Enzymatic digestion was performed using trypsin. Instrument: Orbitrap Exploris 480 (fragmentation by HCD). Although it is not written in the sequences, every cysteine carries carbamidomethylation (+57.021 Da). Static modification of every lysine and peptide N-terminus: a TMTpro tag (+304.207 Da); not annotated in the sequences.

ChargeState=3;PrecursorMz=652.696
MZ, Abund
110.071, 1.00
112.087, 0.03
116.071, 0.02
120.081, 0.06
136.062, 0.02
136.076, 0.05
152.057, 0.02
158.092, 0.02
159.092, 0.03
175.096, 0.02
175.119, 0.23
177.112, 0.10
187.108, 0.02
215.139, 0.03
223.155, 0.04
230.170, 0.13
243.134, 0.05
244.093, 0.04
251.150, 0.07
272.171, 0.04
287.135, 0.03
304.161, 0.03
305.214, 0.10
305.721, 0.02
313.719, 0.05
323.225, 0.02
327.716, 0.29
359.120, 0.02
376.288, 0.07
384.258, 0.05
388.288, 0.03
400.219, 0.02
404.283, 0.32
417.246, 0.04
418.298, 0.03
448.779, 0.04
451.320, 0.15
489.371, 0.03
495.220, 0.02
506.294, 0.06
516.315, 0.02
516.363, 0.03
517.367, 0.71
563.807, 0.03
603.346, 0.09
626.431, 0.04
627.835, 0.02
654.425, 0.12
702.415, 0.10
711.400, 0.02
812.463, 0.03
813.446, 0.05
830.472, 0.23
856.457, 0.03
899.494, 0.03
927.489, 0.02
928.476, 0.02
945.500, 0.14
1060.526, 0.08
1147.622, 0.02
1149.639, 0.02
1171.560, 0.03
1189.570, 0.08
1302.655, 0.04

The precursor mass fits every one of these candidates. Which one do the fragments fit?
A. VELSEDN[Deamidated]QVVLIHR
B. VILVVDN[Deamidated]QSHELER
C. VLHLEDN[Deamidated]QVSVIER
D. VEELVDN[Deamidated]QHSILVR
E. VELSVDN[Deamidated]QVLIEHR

VLHLEDN[Deamidated]QVSVIER, labeled C. How many b and y ions does each candidate match? 2 for A, 5 for B, 20 for C, 2 for D and 2 for E.

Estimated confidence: very strong, 99%
Matched peaks: 175.119 (y1+); 304.161 (y2+); 417.246 (y3+); 516.315 (y4+); 603.346 (y5+); 702.415 (y6+); 830.472 (y7+); 945.500 (y8+); 1060.526 (y9+); 1189.570 (y10+); 1302.655 (y11+); 404.283 (b1+); 517.367 (b2+); 654.425 (b3+); 327.716 (b3++); 384.258 (b4++); 448.779 (b5++); 506.294 (b6++); 563.807 (b7++); 627.835 (b8++); 158.092 (y1-NH3+); 287.135 (y2-NH3+); 400.219 (y3-NH3+); 812.463 (y7-H2O+); 813.446 (y7-NH3+); 927.489 (y8-H2O+); 928.476 (y8-NH3+); 1171.560 (y10-H2O+); 376.288 (a1+); 489.371 (a2+); 626.431 (a3+); 187.108 (internal-VS); 215.139 (internal-LE-CO); 223.155 (internal-LH-CO); 243.134 (internal-LE); 244.093 (internal-N[Deamidated]Q); 251.150 (internal-LH); 359.120 (internal-DN[Deamidated]Q); 495.220 (internal-HLED); 110.071 (imm. H); 112.087 (imm. R-NH3); 305.214 (intact tag)